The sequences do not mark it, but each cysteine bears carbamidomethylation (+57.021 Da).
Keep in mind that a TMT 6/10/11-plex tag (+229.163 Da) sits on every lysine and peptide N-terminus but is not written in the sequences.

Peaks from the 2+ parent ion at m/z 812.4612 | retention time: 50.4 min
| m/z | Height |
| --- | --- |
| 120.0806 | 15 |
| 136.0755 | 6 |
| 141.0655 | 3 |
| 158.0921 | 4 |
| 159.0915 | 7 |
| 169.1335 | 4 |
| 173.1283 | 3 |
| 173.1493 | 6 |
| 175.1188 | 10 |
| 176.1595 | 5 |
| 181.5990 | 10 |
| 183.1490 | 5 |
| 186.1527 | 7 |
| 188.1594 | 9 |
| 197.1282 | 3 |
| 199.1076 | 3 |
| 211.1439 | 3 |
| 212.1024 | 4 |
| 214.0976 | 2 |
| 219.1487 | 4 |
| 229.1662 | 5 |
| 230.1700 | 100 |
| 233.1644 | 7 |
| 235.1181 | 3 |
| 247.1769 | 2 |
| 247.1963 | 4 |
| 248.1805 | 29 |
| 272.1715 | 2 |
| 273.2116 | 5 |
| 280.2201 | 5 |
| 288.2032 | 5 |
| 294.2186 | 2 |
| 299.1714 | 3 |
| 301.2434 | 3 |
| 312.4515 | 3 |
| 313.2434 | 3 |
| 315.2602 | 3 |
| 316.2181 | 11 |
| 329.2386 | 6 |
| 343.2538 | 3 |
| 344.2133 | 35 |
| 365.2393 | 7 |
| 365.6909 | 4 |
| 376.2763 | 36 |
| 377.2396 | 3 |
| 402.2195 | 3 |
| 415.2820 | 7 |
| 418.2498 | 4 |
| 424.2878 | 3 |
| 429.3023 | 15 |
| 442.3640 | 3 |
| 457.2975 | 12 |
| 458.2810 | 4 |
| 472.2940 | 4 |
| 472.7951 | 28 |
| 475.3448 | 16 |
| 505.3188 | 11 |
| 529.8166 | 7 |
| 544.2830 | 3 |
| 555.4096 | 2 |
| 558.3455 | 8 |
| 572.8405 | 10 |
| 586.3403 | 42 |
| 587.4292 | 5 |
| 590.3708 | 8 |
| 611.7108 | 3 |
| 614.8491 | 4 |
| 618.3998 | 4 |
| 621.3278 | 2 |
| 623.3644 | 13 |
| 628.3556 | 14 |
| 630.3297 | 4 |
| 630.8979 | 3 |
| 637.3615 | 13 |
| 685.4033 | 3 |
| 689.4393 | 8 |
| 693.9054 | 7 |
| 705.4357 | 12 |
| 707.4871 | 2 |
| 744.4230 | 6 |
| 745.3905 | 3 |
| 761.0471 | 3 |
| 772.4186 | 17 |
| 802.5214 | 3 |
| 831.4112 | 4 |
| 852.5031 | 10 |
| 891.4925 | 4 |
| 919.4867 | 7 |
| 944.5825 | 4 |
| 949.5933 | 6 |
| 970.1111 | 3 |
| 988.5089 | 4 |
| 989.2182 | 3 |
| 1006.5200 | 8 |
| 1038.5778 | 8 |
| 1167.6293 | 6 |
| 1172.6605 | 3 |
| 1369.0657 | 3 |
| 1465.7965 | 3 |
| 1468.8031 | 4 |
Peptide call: NIEWFSIEK [confident]
Intensity explained: 47%
Assigned peaks: immonium F = 120.0806, immonium W = 159.0915, cleaved tag = 230.1700, a1 = 316.2181, b1 = 344.2133, y1 = 376.2763, a2 = 429.3023, b2 = 457.2975, y2 = 505.3188, a3 = 558.3455, b3 = 586.3403, y3 = 618.3998, y4 = 705.4357, a4 = 744.4230, b4 = 772.4186, y5 = 852.5031, a5 = 891.4925, b5 = 919.4867, b6-H2O = 988.5089, b6 = 1006.5200, y6 = 1038.5778, y7 = 1167.6293

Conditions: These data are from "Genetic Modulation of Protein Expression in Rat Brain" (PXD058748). The origin of the sample is Rattus norvegicus. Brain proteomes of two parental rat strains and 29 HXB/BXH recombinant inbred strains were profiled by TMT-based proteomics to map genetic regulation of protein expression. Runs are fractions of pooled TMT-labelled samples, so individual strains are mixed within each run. Sample conditions: material: whole brain. Proteolytic enzyme: trypsin. Instrument: Orbitrap Fusion, HCD.